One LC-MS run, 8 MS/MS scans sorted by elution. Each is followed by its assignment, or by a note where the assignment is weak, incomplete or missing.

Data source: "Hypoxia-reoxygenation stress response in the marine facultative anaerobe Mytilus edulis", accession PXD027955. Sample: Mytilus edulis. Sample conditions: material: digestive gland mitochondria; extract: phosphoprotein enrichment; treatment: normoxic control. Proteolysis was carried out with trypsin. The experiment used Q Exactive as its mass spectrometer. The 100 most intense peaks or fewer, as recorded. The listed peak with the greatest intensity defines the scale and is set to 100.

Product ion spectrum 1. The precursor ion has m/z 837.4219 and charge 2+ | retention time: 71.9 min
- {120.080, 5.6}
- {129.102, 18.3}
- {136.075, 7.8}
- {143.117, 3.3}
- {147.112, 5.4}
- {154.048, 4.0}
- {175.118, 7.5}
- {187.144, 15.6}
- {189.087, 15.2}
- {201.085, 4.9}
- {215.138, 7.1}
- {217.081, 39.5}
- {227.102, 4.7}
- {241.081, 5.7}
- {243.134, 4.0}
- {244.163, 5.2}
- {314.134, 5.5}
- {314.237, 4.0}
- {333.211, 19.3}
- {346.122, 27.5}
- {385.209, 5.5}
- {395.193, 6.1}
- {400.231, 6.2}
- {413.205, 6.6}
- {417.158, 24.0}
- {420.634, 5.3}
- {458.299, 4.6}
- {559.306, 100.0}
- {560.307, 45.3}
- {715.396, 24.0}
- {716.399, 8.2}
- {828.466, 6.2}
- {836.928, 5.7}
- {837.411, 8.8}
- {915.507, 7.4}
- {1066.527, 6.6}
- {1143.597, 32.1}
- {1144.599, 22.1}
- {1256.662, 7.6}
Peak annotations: y1-H2O = 129.102 | y1 = 147.112 | a2 = 189.087 | EA internal = 201.085 | b2 = 217.081 | PE internal = 227.102 | PES internal = 314.134 | y3 = 333.211 | b3 = 346.122 | b4 = 417.158 | y5 = 559.306 | y5 iso1 = 560.307 | y7 = 715.396 | y7 iso1 = 716.399 | y9 = 915.507 | y11 = 1143.597 | y11 iso1 = 1144.599 | y12 = 1256.662
Candidates: {"SEEAINNSIGVPESVK selected as M+1": 0.99}
Theoretical neutral mass: 1671.8315 Da | Taxon: Mytilus edulis | Precursor neutral mass: 1672.829 Da (M+1 peak) | Order taken from the database: S1-E2, S8-I9, G10-V11, P12-E13, S14-V15

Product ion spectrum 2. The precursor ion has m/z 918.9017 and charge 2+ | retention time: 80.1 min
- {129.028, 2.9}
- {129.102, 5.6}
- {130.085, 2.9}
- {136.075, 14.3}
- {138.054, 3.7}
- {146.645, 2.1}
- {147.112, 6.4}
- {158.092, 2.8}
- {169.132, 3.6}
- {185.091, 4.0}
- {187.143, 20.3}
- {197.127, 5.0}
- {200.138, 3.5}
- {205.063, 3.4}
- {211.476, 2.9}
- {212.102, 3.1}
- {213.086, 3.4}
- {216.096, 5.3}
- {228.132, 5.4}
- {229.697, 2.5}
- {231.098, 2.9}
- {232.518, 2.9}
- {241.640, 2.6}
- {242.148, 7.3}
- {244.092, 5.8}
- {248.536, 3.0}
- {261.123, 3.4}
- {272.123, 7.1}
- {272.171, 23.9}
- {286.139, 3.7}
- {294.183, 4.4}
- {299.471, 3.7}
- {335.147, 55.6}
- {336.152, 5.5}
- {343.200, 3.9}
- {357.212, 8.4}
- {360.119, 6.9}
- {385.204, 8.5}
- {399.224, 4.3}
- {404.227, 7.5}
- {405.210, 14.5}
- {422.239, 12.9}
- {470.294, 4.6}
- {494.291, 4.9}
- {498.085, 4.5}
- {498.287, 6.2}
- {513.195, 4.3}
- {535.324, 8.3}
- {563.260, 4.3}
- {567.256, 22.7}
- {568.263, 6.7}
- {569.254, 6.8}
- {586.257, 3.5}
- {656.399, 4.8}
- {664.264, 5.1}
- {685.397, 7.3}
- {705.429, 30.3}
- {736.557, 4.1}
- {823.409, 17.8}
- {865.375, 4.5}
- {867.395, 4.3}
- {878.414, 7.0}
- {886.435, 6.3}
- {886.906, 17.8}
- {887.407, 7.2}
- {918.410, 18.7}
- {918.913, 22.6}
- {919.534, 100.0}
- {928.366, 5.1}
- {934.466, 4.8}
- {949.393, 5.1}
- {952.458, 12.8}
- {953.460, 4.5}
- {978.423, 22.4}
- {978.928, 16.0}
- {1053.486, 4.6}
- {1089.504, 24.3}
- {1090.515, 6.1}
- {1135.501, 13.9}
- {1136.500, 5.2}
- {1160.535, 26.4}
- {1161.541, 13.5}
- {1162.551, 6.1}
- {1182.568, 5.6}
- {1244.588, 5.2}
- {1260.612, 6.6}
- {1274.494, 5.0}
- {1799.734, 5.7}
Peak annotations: y1-NH3 = 158.092 | a2 = 216.096 | b2 = 244.092 | y2 = 335.147 | y2 iso1 = 336.152 | y4 = 563.260 | y6 = 823.409 | b9-CH4SO = 949.393 | y7 = 952.458 | y7 iso1 = 953.460 | y8 = 1089.504 | y8 iso1 = 1090.515 | y9 = 1160.535 | y9 iso1 = 1161.541 | y9 iso2 = 1162.551
Candidates: {"NEEGM[Oxidation]VAHEFILDC[Carbamidomethyl]R selected as M+1": 0.90, "N[Deamidated]EEGM[Oxidation]VAHEFILDC[Carbamidomethyl]R": 0.10}
Theoretical neutral mass: 1834.7978 Da | Taxon: Mytilus edulis | Precursor neutral mass: 1835.789 Da (M+1 peak) | Order taken from the database: N1-E2, E3-V6, F10-I11, L12-D13, C14-R15

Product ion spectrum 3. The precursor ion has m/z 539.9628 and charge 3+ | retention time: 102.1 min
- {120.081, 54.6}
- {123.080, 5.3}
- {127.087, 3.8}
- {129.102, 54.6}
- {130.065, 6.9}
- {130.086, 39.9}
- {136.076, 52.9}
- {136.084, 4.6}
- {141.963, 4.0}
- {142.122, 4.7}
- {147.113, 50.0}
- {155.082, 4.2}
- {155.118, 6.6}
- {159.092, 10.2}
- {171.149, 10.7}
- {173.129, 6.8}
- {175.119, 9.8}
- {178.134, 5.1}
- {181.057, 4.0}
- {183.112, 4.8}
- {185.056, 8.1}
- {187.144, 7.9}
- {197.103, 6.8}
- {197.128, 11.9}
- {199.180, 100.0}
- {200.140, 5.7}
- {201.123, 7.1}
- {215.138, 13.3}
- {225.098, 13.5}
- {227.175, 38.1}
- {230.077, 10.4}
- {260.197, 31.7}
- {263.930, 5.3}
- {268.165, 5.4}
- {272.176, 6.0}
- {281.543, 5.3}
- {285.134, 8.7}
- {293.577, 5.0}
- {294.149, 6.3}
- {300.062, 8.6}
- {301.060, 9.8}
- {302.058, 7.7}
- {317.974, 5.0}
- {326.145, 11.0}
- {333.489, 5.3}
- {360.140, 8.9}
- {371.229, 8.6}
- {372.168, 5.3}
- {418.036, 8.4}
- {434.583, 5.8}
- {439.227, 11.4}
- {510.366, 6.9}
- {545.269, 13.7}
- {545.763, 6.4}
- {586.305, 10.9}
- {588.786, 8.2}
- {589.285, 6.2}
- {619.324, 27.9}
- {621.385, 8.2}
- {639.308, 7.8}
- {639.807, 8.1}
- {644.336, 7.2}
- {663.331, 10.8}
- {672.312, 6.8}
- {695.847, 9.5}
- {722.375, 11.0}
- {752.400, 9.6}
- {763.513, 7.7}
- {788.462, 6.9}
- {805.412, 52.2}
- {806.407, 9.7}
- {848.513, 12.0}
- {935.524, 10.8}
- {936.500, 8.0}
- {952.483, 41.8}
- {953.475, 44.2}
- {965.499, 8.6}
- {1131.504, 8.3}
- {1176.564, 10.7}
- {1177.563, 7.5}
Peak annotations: F immonium = 120.081 | y1-H2O = 129.102 | y1-NH3 = 130.086 | y1 = 147.113 | W immonium = 159.092 | LT-CO internal = 187.144 | SH-CO internal = 197.103 | LT-H2O internal = 197.128 | a2 = 199.180 | LT internal = 215.138 | SH internal = 225.098 | b2 = 227.175 | y2 = 260.197 | HF internal = 285.134 | TSH internal = 326.145 | TEE internal = 360.140 | y3-H2O = 371.229 | SHF internal = 372.168 | LTSH internal = 439.227 | y8(2+) = 545.269 | y9(2+) = 588.786 | y9(2+) iso1 = 589.285 | y5 = 619.324 | y10(2+) = 639.308 | y10(2+) iso1 = 639.807 | y11(2+) = 695.847 | y12(2+) = 752.400 | y6 = 805.412 | y7 = 952.483 | y9 = 1176.564 | y9 iso1 = 1177.563
Candidates: {"LLLTSHFWTEEIK selected as M+1": 0.99}
Theoretical neutral mass: 1615.8610 Da | Taxon: Mytilus edulis | Precursor neutral mass: 1616.867 Da (M+1 peak) | Order taken from the database: T9-E11

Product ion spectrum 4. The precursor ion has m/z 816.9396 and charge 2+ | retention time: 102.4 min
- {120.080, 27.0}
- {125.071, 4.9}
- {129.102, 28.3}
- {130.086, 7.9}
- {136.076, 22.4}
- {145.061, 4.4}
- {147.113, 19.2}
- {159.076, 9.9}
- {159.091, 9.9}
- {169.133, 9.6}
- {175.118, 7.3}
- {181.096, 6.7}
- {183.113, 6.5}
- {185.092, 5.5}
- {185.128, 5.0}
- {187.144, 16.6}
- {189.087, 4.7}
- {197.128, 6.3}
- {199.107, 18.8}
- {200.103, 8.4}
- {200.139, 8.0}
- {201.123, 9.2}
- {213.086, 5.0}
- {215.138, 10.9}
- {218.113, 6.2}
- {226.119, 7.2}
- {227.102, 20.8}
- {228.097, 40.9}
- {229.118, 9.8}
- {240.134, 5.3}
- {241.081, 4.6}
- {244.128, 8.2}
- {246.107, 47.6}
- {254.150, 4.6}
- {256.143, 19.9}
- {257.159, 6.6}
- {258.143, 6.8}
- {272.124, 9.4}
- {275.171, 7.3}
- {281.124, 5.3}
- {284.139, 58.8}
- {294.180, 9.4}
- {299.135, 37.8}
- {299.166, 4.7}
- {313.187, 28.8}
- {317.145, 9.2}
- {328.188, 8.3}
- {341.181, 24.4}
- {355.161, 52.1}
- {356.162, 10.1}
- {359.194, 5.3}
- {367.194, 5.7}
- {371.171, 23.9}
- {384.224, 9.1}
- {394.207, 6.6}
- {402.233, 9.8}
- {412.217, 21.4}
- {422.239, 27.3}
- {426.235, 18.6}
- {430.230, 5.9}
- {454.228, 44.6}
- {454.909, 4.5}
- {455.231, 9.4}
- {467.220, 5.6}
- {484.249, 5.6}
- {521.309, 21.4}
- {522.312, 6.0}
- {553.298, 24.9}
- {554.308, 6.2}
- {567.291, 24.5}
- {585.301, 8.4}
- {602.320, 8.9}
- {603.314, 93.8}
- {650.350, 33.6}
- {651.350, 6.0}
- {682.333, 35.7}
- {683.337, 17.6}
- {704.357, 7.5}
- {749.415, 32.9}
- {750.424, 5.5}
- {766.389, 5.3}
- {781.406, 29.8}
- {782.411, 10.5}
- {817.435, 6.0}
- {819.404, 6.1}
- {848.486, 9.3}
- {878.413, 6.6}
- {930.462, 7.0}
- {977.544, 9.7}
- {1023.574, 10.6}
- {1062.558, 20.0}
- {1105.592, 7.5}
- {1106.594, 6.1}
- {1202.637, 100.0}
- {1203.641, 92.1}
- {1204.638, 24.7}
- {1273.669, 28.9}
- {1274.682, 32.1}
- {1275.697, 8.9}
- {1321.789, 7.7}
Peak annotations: F immonium = 120.080 | y1-H2O = 129.102 | y1-NH3 = 130.086 | b2 = 145.061 | y1 = 147.113 | a3 = 218.113 | b3-H2O = 228.097 | b3 = 246.107 | y2-H2O = 257.159 | y2-NH3 = 258.143 | y2 = 275.171 | VVE internal = 328.188 | b4-H2O = 341.181 | PEQ internal = 355.161 | PEQ internal iso1 = 356.162 | b4 = 359.194 | a5 = 402.233 | b5-H2O = 412.217 | y3 = 422.239 | b5 = 430.230 | PEQV internal = 454.228 | PEQV internal iso1 = 455.231 | y4 = 521.309 | y4 iso1 = 522.312 | y9(2+) = 553.298 | y5 = 650.350 | y5 iso1 = 651.350 | y6 = 749.415 | y6 iso1 = 750.424 | y7 = 848.486 | y9 = 1105.592 | y9 iso1 = 1106.594 | y10 = 1202.637 | y10 iso1 = 1203.641 | y10 iso2 = 1204.638 | y11 = 1273.669 | y11 iso1 = 1274.682
Candidates: {"SGTIAPEQVVEVFQK selected as M+1": 0.99}
Theoretical neutral mass: 1630.8566 Da | Taxon: Mytilus edulis | Precursor neutral mass: 1631.865 Da (M+1 peak) | Order taken from the database: S1-G2, E7-Q8

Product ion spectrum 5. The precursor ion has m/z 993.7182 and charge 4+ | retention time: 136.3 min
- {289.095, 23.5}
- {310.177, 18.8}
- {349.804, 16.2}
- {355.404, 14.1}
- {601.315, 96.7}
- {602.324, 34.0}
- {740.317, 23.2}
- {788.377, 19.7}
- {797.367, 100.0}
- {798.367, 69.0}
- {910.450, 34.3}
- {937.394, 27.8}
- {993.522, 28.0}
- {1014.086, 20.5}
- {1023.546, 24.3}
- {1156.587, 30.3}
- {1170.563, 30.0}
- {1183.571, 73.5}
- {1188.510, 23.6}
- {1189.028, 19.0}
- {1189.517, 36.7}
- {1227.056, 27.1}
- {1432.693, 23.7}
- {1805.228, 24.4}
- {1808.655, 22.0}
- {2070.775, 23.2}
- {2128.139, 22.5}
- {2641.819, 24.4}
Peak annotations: b2 = 289.095 | y2 = 310.177 | y7 = 797.367 | y7 iso1 = 798.367 | y8 = 910.450 | y9 = 1023.546 | y10 = 1183.571 | b24(2+) = 1188.510
Candidates: {"C[Carbamidomethyl]QC[Carbamidomethyl]DTGGFAGGPGQSAHLAPTYAAINALC[Carbamidomethyl]ILGTEEAYK selected as M+2": 0.55}
Precursor neutral mass: 3970.844 Da (M+2 peak)

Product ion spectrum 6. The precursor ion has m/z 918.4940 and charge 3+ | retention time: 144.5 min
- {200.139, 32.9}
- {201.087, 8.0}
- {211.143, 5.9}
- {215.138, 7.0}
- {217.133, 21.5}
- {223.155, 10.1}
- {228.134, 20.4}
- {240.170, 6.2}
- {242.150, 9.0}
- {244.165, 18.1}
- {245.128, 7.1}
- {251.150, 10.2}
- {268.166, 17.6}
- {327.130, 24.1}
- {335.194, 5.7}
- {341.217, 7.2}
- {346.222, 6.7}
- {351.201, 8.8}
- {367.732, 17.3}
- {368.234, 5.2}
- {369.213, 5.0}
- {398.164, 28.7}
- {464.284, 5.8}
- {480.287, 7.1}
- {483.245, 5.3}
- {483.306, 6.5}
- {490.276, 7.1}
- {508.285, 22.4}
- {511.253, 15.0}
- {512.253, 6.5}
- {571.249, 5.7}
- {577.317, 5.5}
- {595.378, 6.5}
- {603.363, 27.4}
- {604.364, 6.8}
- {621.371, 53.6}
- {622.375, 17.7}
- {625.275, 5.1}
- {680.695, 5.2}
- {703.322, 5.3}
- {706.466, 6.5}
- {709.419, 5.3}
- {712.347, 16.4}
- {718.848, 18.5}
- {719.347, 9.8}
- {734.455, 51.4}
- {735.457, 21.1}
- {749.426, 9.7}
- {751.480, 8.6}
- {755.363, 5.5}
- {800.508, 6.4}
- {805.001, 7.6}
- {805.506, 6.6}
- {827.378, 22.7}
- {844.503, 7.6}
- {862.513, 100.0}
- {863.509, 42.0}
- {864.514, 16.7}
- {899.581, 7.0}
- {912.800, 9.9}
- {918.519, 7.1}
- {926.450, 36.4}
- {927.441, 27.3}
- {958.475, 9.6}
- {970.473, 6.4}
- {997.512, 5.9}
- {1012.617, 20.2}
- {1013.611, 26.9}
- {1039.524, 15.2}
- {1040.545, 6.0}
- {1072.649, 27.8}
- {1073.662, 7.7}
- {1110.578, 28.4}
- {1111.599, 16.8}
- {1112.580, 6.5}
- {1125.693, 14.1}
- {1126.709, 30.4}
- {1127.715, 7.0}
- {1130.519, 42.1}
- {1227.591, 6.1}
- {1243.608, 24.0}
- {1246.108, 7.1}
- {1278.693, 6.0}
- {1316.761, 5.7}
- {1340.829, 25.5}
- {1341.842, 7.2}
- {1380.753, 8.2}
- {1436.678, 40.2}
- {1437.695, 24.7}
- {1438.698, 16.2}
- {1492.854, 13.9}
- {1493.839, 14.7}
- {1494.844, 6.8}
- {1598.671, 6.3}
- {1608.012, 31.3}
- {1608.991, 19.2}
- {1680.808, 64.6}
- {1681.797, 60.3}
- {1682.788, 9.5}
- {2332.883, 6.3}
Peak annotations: PI internal = 211.143 | PF-CO internal = 217.133 | a2 = 223.155 | LQ internal = 242.150 | PF internal = 245.128 | b2 = 251.150 | PND internal = 327.130 | y3 = 335.194 | b3-H2O = 346.222 | b7(2+) = 367.732 | b7(2+) iso1 = 368.234 | PNDA internal = 398.164 | b9(2+) = 480.287 | b5-H2O = 490.276 | b5 = 508.285 | PNDAI internal = 511.253 | PNDAI internal iso1 = 512.253 | PFPND internal = 571.249 | b6-H2O = 603.363 | b6-H2O iso1 = 604.364 | b6 = 621.371 | b6 iso1 = 622.375 | y6 = 712.347 | y13(2+) = 718.848 | y13(2+) iso1 = 719.347 | b7 = 734.455 | b7 iso1 = 735.457 | y7 = 827.378 | b8-H2O = 844.503 | b8 = 862.513 | y8 = 926.450 | y9 = 1039.524 | b10 = 1072.649 | y10 = 1110.578 | b12 = 1316.761 | y13 = 1436.678 | y15 = 1680.808
Candidates: {"HILGSLLQPIPFPNDAIVDETFTSK selected as M+1": 0.99}
Theoretical neutral mass: 2751.4483 Da | Precursor neutral mass: 2752.460 Da (M+1 peak) | Order taken from the database: H1-I2, L3-S5, P11-F12, P13-D15, E20-F22, T23-K25

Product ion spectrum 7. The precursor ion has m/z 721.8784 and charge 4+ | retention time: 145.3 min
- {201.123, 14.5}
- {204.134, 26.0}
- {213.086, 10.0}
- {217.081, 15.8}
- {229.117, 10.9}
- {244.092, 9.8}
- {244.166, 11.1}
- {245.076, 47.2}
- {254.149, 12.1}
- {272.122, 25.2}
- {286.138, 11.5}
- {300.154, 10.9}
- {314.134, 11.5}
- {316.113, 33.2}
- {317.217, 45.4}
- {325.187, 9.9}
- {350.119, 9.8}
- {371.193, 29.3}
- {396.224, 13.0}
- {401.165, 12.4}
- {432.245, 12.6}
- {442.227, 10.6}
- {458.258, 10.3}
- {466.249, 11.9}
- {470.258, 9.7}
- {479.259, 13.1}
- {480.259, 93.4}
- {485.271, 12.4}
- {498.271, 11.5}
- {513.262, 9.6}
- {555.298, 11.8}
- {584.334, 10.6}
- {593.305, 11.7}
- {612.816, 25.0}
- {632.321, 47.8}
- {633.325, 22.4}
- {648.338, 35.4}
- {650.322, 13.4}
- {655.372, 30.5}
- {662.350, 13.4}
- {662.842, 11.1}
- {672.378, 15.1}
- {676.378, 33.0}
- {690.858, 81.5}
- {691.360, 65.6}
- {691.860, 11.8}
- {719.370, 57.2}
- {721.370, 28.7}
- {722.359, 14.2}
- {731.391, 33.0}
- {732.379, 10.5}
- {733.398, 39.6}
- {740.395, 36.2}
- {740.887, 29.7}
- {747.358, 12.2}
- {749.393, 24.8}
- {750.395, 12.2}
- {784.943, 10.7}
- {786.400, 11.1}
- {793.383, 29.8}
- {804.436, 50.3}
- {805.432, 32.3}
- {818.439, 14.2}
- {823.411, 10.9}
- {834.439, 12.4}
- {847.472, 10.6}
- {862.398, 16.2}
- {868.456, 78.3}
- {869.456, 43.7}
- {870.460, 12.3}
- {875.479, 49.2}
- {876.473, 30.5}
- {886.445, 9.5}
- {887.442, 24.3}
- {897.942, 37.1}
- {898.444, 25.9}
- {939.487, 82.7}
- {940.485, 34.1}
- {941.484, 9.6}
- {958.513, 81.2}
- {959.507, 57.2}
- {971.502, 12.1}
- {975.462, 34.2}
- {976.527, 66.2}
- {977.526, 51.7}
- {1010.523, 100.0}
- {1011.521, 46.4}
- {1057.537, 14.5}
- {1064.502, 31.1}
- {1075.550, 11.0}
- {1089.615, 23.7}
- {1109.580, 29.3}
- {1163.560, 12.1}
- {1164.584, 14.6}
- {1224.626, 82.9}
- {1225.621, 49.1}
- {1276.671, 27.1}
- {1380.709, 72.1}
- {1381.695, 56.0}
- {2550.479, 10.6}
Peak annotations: EV-CO internal = 201.123 | y2 = 204.134 | DE-CO internal = 217.081 | EV internal = 229.117 | DE internal = 245.076 | PVG internal = 254.149 | GVD internal = 272.122 | EVG internal = 286.138 | LAD internal = 300.154 | ADE internal = 316.113 | y3 = 317.217 | PVGA internal = 325.187 | VGVD internal = 371.193 | PVGAA internal = 396.224 | DEVG internal = 401.165 | y4 = 432.245 | b4 = 480.259 | y11(2+) = 555.298 | y12(2+) = 612.816 | y6 = 632.321 | y6 iso1 = 633.325 | y13(2+) = 662.350 | b6 = 676.378 | y14(2+) = 690.858 | y14(2+) iso1 = 691.360 | y14(2+) iso2 = 691.860 | y7 = 731.391 | b7 = 733.398 | y15(2+) = 740.395 | b8 = 804.436 | y8 = 868.456 | y8 iso1 = 869.456 | y8 iso2 = 870.460 | b9 = 875.479 | y18(2+) = 897.942 | y18(2+) iso1 = 898.444 | y9 = 939.487 | y9 iso1 = 940.485 | y9 iso2 = 941.484 | b10-H2O = 958.513 | b10 = 976.527 | b10 iso1 = 977.526 | y10 = 1010.523 | y10 iso1 = 1011.521 | b11 = 1089.615 | y11 = 1109.580 | y12 = 1224.626 | y12 iso1 = 1225.621 | y14 = 1380.709
Candidates: {"KFGFPVGAATLADEVGVDVAAHVAEDLGK selected as M+1": 0.99}
Theoretical neutral mass: 2882.4814 Da | Taxon: Mytilus edulis | Precursor neutral mass: 2883.484 Da (M+1 peak) | Order taken from the database: K1-F4, P5-V6, A12-E14, A24-E25, G28-K29

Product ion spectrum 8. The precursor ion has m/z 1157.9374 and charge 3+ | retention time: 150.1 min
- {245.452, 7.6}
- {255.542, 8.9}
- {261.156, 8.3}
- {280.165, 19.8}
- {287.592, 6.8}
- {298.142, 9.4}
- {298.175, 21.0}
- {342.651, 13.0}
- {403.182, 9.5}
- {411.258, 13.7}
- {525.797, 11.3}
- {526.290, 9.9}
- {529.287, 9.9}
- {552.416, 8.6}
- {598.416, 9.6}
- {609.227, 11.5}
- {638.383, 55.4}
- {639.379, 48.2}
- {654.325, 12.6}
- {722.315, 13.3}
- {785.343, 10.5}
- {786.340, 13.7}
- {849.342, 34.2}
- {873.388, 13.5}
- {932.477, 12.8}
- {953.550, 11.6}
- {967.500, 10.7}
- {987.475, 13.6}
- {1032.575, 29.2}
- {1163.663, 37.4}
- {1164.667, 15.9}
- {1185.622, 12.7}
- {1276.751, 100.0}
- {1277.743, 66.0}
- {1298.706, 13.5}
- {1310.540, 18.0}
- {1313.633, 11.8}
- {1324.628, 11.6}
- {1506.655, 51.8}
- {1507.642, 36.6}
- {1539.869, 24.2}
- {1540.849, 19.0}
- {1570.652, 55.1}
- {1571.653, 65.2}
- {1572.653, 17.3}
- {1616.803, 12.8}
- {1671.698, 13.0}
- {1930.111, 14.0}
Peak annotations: y2 = 261.156 | IPS-H2O internal = 280.165 | IPS internal = 298.175 | SLIP internal = 411.258 | b10(2+) = 525.797 | PDISL internal = 526.290 | b6 = 638.383 | PSTYC[Carbamidomethyl]I internal = 722.315 | y6-CH4SO = 785.343 | y6-CH4SO iso1 = 786.340 | y6 = 849.342 | b10-H2O = 1032.575 | b11 = 1163.663 | b11 iso1 = 1164.667 | b12 = 1276.751 | y12-CH4SO = 1506.655 | y12 = 1570.652 | y12 iso1 = 1571.653 | y12 iso2 = 1572.653 | y13 = 1671.698
Candidates: {"KPELGIPDISLIPSLILTPSTYC[Carbamidomethyl]IYM[Oxidation]YDNK selected as M+1": 0.90}
Theoretical neutral mass: 3469.7765 Da | Taxon: Mytilus edulis | Precursor neutral mass: 3470.790 Da (M+1 peak) | Order taken from the database: K1-I6, P7-S10, P13-L17, P19-I24, Y25-D28, N29-K30